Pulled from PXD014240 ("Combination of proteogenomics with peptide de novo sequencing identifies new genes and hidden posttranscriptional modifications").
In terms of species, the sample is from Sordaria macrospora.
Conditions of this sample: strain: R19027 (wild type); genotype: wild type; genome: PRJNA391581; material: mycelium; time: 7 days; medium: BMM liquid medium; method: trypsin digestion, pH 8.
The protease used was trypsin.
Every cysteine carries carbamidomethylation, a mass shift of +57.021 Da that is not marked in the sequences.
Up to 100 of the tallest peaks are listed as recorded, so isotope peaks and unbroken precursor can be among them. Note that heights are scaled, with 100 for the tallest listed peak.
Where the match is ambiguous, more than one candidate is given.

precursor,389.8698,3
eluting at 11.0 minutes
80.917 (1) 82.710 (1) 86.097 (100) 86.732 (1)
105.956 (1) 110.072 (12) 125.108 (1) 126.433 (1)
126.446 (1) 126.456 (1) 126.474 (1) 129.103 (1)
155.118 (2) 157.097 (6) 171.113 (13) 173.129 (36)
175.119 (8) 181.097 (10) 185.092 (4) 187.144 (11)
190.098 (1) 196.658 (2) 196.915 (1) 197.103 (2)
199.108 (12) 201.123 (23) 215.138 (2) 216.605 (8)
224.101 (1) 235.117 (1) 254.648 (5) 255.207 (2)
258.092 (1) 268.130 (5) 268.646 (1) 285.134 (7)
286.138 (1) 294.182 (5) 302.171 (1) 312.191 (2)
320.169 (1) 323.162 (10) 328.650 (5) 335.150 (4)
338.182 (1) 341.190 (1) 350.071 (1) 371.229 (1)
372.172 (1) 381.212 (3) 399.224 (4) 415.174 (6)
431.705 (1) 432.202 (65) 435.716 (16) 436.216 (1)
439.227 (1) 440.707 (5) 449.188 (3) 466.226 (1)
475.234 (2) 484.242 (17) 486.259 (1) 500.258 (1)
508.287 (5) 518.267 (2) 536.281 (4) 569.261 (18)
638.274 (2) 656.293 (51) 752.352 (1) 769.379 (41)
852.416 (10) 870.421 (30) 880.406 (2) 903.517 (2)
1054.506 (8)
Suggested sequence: ISPTLSHPCR
Match probability: 99%
Modifications: only the fixed ones; Molecular formula: C49H82N16O15S; Calculated mass: 1166.5866 Da; Error: +0.8 ppm; Protein: Ankyrin repeat protein (SMACR_01231, A0A8S8ZIC5); Residues: 150-159; Neutral mass: 1166.588 Da
Interpreted peaks:
  175.119 y1+
  335.150 y2+
  432.202 y3+
  216.605 y3++
  569.261 y4+
  285.134 y4++
  656.293 y5+
  328.650 y5++
  769.379 y6+
  870.421 y7+
  435.716 y7++
  484.242 y8++
  323.162 y8+++
  1054.506 y9+
  201.123 b2+
  399.224 b4+
  415.174 y3-NH3+
  752.352 y6-NH3+
  852.416 y7-H2O+
  475.234 y8-H2O++
  381.212 b4-H2O+
  173.129 a2+
  371.229 a4+
  157.097 SP-CO internal
  171.113 PT-CO internal
  181.097 PT-H2O internal
  185.092 SP internal
  187.144 TL-CO internal
  199.108 PT internal
  215.138 TL internal
  235.117 HP internal
  258.092 PC internal
  268.130 SPT-H2O internal
  286.138 SPT internal
  294.182 PTL-H2O internal
  302.171 TLS internal
  312.191 PTL internal
  338.182 LSH internal
  439.227 TLSH internal
  536.281 PTLSH internal
  86.097 Imm-L/I
  110.072 Imm-H
  436.216 y7++ iso1